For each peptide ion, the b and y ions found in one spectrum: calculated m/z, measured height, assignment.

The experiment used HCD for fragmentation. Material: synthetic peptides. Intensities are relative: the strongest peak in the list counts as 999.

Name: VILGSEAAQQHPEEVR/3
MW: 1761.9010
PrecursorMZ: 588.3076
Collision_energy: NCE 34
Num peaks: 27
175.119 187 y_1
213.160 526 b_2
274.187 277 y_2
315.166 20 y_5^2
326.244 26 b_3
383.696 24 y_6^2
403.230 70 y_3
447.725 20 y_7^2
511.754 25 y_8^2
532.273 47 y_4
547.273 111 y_9^2
567.799 11 b_11^2
582.791 209 y_10^2
599.340 10 b_6
629.325 999 y_5
647.313 76 y_11^2
690.829 98 y_12^2
719.339 370 y_13^2
766.384 510 y_6
775.882 373 y_14^2
832.424 15 y_15^2
894.443 344 y_7
1022.501 248 y_8
1093.538 259 y_9
1164.576 99 y_10
1293.618 19 y_11
1437.672 11 y_13

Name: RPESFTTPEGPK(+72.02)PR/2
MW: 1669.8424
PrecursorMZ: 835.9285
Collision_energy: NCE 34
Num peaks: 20
175.119 413 y_1
254.161 188 b_2
272.172 156 y_2
383.204 157 b_3
569.341 94 y_4
617.304 41 b_5
626.362 999 y_5
718.352 46 b_6
819.400 180 b_7
852.457 251 y_7
953.505 96 y_8
1045.495 608 b_9
1054.553 142 y_9
1102.516 180 b_10
1199.569 98 b_11
1201.621 103 y_10
1288.653 325 y_11
1399.685 263 b_12
1417.696 157 y_12
1514.749 505 y_13

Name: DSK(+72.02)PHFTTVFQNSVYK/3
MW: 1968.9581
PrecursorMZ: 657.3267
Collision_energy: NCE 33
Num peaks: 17
147.113 493 y_1
203.066 115 b_2
310.176 368 y_2
409.245 69 y_3
496.277 188 y_4
543.285 92 y_9^2
610.320 434 y_5
637.294 110 b_5
735.872 106 y_12^2
738.378 338 y_6
784.362 92 b_6
885.446 999 y_7
986.458 280 b_8
1085.526 310 b_9
1085.563 310 y_9
1186.610 106 y_10
1232.595 122 b_10

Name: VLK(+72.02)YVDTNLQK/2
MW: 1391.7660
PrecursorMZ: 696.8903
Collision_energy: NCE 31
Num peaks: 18
147.113 999 y_1
213.160 201 b_2
275.171 147 y_2
302.177 374 y_5^2
338.207 74 b_5^2
388.255 86 y_3
413.276 582 b_3
446.245 10 b_7^2
502.298 207 y_4
590.814 209 y_9^2
603.346 182 y_5
647.356 41 y_10^2
675.408 66 b_5
718.373 212 y_6
790.435 7 b_6
817.441 504 y_7
980.505 827 y_8
1180.621 207 y_9

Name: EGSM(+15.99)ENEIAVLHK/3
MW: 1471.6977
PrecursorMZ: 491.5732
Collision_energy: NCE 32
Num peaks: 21
147.113 230 y_1
187.071 36 b_2
248.666 50 y_4^2
284.172 612 y_2
340.726 69 y_6^2
397.256 246 y_3
421.139 19 b_4
462.269 26 y_8^2
496.324 284 y_4
526.790 31 y_9^2
550.181 26 b_5
567.361 999 y_5
600.308 29 y_10^2
663.803 55 b_12^2
664.224 29 b_6
680.445 219 y_6
793.267 103 b_7
809.488 23 y_7
923.531 20 y_8
977.388 3 b_9
1052.573 11 y_9

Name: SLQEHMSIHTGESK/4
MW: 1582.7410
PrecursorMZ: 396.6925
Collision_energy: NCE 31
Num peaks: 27
147.113 947 y_1
201.123 501 b_2
234.145 855 y_2
261.132 95 y_5^2
329.182 103 b_3
329.661 322 y_6^2
355.171 32 b_9^3
407.182 169 b_7^2
407.861 129 b_11^3
419.196 23 y_11^3
420.209 220 y_4
429.719 68 y_8^2
450.875 339 b_12^3
458.225 88 b_4
461.882 27 y_12^3
463.724 19 b_8^2
495.240 136 y_9^2
499.577 145 y_13^3
521.257 999 y_5
532.253 22 b_9^2
563.769 356 y_10^2
628.290 40 y_11^2
658.315 347 y_6
726.324 120 b_6
771.400 53 y_7
858.432 131 y_8
989.472 210 y_9

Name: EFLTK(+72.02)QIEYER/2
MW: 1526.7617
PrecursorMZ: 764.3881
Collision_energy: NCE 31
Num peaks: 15
175.119 835 y_1
277.118 705 b_2
304.162 183 y_2
390.202 168 b_3
410.216 5 b_6^2
467.225 456 y_3
491.250 60 b_4
519.267 45 y_7^2
569.791 163 y_8^2
596.267 421 y_4
709.352 499 y_5
837.410 999 y_6
1037.526 849 y_7
1138.574 469 y_8
1251.658 283 y_9

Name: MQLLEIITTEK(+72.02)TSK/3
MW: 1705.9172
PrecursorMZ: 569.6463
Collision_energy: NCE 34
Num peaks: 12
147.113 180 y_1
260.106 330 b_2
335.193 234 y_3
373.190 333 b_3
486.274 182 b_4
535.309 330 y_4
615.317 425 b_5
664.351 380 y_5
728.401 269 b_6
765.399 580 y_6
866.447 999 y_7
979.531 125 y_8

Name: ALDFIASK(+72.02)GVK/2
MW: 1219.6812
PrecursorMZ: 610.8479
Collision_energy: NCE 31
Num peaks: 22
147.113 158 y_1
185.128 696 b_2
246.181 32 y_2
300.155 865 b_3
303.203 204 y_3
387.740 8 y_7^2
447.224 223 b_4
461.274 18 y_8^2
503.319 155 y_4
560.308 10 b_5
575.329 11 y_10^2
590.351 374 y_5
631.345 12 b_6
661.388 999 y_6
718.377 3 b_7
774.472 595 y_7
918.493 7 b_8
921.540 302 y_8
975.515 2 b_9
1036.567 547 y_9
1074.583 12 b_10
1149.651 10 y_10